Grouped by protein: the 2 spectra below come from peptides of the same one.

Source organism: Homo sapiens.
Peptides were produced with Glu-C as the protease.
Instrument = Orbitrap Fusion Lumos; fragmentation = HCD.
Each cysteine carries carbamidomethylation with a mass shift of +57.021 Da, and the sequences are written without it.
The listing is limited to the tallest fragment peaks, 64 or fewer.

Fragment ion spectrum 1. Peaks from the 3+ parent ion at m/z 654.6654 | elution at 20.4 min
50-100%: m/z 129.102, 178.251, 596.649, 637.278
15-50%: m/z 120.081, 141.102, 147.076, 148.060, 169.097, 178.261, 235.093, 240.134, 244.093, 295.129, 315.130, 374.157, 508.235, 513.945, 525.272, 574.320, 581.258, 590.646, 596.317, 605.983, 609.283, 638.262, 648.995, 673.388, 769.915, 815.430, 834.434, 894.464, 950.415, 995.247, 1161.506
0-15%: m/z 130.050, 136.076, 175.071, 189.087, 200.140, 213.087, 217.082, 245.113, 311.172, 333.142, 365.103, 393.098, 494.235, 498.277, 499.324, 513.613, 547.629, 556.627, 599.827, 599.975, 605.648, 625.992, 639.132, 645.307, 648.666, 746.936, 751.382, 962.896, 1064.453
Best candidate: SSSAKIVKPNGEKPDEFE (prob. 99%)
Ions assigned:
148.060 y1
295.129 y2
950.415 y8
1064.453 y9
1161.506 y10
581.258 y10²⁺
645.307 y11²⁺
751.382 y13²⁺
815.430 y14²⁺
894.464 y16²⁺
596.649 y16³⁺
175.071 b2
333.142 b4
574.320 b6
673.388 b7
599.827 b12²⁺
769.915 b15²⁺
834.434 b16²⁺
130.050 y1-H2O
244.093 b3-H2O
315.130 b4-H2O
498.277 b10-NH3²⁺
147.076 a2
648.666 precursor-H2O³⁺
648.995 precursor-NH3³⁺
120.081 Imm-F

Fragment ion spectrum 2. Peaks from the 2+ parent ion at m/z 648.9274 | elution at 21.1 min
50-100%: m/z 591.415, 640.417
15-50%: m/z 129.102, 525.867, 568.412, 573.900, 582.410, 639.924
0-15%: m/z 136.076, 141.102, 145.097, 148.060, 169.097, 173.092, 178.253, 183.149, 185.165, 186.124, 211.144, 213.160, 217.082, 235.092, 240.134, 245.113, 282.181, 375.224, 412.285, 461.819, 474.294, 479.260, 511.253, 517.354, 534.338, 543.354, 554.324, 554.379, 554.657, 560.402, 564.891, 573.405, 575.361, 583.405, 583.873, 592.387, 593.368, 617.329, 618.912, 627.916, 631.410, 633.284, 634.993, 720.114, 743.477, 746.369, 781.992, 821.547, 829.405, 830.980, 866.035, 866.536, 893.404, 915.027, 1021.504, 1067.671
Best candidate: IVGKRIRVKLD (prob. 99%)
Ions assigned:
375.224 y3
474.294 y4
743.477 y6
592.387 y10²⁺
213.160 b2
554.379 b5
412.285 b7²⁺
461.819 b8²⁺
525.867 b9²⁺
582.410 b10²⁺
1067.671 y9-NH3
534.338 y9-NH3²⁺
583.873 y10-NH3²⁺
517.354 b9-NH3²⁺
573.405 b10-H2O²⁺
573.900 b10-NH3²⁺
185.165 a2
639.924 precursor-H2O²⁺
640.417 precursor-NH3²⁺
186.124 internal-GK

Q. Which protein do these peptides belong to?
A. Small ribosomal subunit protein eS7 (RPS7, P62081).

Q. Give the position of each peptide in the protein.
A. SSSAKIVKPNGEKPDEFE (3-20), IVGKRIRVKLD (139-149).

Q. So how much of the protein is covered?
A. 29 of 194 residues (15%).